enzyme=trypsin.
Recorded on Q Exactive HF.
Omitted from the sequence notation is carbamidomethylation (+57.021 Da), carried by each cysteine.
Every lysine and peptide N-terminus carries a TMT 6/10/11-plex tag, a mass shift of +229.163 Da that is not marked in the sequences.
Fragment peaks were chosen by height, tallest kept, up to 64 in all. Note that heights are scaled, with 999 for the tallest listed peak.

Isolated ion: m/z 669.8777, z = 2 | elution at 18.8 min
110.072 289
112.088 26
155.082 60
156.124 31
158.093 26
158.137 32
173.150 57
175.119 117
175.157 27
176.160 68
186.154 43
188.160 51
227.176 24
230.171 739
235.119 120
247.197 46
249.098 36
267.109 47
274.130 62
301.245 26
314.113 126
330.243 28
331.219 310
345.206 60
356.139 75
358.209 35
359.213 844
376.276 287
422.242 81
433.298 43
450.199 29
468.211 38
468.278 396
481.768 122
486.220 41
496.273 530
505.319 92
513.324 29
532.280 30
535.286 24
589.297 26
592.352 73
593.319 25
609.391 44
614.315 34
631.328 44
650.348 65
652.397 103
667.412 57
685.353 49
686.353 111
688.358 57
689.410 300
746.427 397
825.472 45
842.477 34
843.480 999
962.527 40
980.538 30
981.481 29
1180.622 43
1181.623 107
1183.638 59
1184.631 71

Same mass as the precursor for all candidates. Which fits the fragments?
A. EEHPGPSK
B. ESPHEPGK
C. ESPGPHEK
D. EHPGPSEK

Choice D, EHPGPSEK. b and y ions that find a matching peak: 3 for A, 4 for B, 4 for C and 12 for D.

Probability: 99%
Peak labels:
* 110.07 = imm(H)
* 155.08 = internal PG
* 230.17 = intact tag
* 235.12 = internal HP
* 331.22 = a1
* 345.21 = y4^2+
* 359.21 = b1
* 376.28 = y1
* 422.24 = y6^2+
* 468.21 = internal PGPSE
* 468.28 = a2
* 481.77 = y7-18^2+
* 496.27 = b2
* 505.32 = y2
* 592.35 = y3
* 650.35 = b4
* 689.41 = y4
* 746.43 = y5
* 825.47 = y6-18
* 843.48 = y6
* 962.53 = y7-18
* 980.54 = y7